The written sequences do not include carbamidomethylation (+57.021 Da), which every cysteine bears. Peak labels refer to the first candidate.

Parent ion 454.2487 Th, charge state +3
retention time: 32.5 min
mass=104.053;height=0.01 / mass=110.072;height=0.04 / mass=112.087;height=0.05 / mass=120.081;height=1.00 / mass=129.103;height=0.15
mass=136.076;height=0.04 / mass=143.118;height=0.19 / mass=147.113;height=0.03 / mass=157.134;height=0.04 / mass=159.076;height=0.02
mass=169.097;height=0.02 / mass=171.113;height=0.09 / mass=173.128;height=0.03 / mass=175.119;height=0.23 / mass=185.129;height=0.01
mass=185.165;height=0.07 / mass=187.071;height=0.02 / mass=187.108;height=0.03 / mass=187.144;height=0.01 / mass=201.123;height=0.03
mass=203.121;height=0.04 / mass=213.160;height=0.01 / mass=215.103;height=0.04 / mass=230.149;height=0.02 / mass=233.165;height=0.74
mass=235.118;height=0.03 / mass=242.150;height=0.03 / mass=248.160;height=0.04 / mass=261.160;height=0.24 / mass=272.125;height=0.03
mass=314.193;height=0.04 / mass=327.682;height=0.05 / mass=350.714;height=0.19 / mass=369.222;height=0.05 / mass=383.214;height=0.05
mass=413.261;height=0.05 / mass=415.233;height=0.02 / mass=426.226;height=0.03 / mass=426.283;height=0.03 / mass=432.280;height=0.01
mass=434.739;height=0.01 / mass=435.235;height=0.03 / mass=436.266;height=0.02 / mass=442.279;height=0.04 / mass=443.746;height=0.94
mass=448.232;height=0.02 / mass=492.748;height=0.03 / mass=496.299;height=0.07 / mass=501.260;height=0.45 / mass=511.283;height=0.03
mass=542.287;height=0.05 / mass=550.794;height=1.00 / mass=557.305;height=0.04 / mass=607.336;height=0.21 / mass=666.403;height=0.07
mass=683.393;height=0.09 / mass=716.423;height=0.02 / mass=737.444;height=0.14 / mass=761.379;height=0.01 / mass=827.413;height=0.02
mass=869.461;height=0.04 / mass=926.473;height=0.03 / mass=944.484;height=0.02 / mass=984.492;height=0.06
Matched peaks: 120.081 -> imm(F) | 550.794 -> y10++ | 443.746 -> y8++ | 233.165 -> a2 | 501.260 -> y9++ | 261.160 -> b2 | 175.119 -> y1 | 607.336 -> y11++ | 350.714 -> y6++ | 683.393 -> y6-NH3 | 185.165 -> int LV-CO | 984.492 -> y9-NH3 | 413.261 -> y3-NH3 | 112.087 -> imm(R-NH3) | 215.103 -> int VD | 869.461 -> y8-NH3 | 314.193 -> y2-NH3 | 187.108 -> int VD-CO | 435.235 -> y8-NH3++ | 492.748 -> y9-NH3++ | 272.125 -> int VDG | 187.071 -> int GE | 415.233 -> y7++ | 159.076 -> int GE-CO | 434.739 -> y8-H2O++ | 213.160 -> int LV
First choice: FLVDGEGNVVRR [very high, 99%]
PTMs: none
Chemical formula: C59H97N19O18
Theoretical neutral mass: 1359.7259 Da
Precursor mass error: -1.2 ppm
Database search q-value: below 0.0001
Measured neutral mass: 1359.724 Da
Residues whose order the peaks leave open: G7-R11

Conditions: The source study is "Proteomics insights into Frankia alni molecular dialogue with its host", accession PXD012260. Species: Frankia alni ACN14a. Experimental condition: strain: ACN14a. Digestion was done with trypsin. Measured on Q Exactive.